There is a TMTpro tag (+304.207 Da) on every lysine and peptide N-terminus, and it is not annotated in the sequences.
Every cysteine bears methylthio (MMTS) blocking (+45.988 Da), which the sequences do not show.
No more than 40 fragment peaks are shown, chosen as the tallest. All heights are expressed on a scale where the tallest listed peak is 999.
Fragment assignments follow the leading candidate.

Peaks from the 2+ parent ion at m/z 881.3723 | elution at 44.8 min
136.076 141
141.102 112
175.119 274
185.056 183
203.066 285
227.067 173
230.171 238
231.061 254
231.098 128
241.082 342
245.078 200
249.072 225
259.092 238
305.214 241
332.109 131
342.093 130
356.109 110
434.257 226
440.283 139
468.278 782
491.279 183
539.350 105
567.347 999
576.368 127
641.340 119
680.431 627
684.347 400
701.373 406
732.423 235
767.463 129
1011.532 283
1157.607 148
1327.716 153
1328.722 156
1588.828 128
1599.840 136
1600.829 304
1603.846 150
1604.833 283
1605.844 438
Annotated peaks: 249.072 = y2 +DD, 468.278 = b1 +Y, 567.347 = b2 +V, 680.431 = b3 +I, 767.463 = b4 +S, 1011.532 = b6 +DE, 231.061 = y2-H2O, 440.283 = a1, 539.350 = a2, 332.109 = internal SDE, 136.076 = immonium Y, 305.214 = cleaved tag
Plausible peptides:
  YVISDEEEEDDD (firm)
PTMs: only the fixed ones
Chemical formula: C67[13C]7H109N13[15N]2O34
Calculated mass: 1760.7437 Da
Cleavages seen: 6 of 11
Source protein: RNA polymerase-associated protein LEO1 (LEO1, Q8WVC0)
Protein positions: 655-666
Order taken from the database: D5-E6, E7-D10

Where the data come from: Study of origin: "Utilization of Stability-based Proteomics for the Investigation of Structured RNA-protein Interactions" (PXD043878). The material is from Homo sapiens. The peptides result from digestion with trypsin. Instrument: Orbitrap Exploris 480 (fragmentation by HCD).